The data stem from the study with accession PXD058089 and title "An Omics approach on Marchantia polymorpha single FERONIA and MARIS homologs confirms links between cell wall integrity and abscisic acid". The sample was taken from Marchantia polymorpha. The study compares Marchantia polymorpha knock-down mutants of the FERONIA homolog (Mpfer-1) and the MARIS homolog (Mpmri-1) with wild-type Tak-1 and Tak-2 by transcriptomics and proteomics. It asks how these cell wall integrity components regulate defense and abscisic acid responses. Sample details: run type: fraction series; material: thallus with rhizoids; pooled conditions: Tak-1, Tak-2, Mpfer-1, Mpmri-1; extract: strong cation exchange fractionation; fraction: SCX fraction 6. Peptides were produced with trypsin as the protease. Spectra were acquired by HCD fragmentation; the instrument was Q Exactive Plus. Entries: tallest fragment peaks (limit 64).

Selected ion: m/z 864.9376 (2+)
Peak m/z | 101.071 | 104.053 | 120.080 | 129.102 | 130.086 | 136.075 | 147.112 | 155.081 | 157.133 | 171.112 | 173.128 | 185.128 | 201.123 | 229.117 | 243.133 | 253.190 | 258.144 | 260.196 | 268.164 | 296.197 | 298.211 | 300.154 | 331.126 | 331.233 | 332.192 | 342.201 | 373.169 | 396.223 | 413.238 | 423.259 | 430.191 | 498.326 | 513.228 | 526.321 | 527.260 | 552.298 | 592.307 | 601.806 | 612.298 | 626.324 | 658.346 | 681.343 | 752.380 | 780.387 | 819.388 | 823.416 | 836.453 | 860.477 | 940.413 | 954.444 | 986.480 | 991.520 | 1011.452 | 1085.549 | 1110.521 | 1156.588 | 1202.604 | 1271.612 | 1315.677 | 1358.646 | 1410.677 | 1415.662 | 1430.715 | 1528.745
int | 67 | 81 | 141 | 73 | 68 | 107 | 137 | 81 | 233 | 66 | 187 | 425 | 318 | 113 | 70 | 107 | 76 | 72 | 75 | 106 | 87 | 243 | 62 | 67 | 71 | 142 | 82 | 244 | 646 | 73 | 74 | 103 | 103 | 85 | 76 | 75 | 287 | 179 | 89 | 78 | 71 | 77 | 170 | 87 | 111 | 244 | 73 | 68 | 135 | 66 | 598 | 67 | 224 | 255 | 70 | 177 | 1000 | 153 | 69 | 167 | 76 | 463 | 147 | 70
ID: ISIGSDAVYAAEEYLK [near certain]
Molecular formula: C78H121N17O27
Bonds covered: 14 of 15
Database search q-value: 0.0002
Taxon: Marchantia polymorpha
Residues whose order the peaks leave open: I1-S2
Assignments:
| m/z | ion |
|---|---|
| 147.112 | y(1) |
| 260.196 | y(2) |
| 423.259 | y(3) |
| 552.298 | y(4) |
| 681.343 | y(5) |
| 752.380 | y(6) |
| 823.416 | y(7) |
| 986.480 | y(8) |
| 1085.549 | y(9) |
| 1156.588 | y(10) |
| 1271.612 | y(11) |
| 1358.646 | y(12) |
| 1415.662 | y(13) |
| 1528.745 | y(14) |
| 201.123 | b(2) |
| 129.102 | y(1)-H2O |
| 130.086 | y(1)-NH3 |
| 296.197 | b(3)-H2O |
| 173.128 | a(2) |
| 258.144 | internal-SIG |
| 331.126 | internal-GSDA |
| 373.169 | internal-IGSD |
| 136.075 | Y immonium |
Further peaks fit a co-eluting peptide: ALIDLPNMDAETIALK (2+, m/z 864.47): b(2) 185.128, b(3) 298.211, y(3) 331.233, b(4) 413.238, b(5) 526.321, y(11) 1202.604, y(13) 1430.715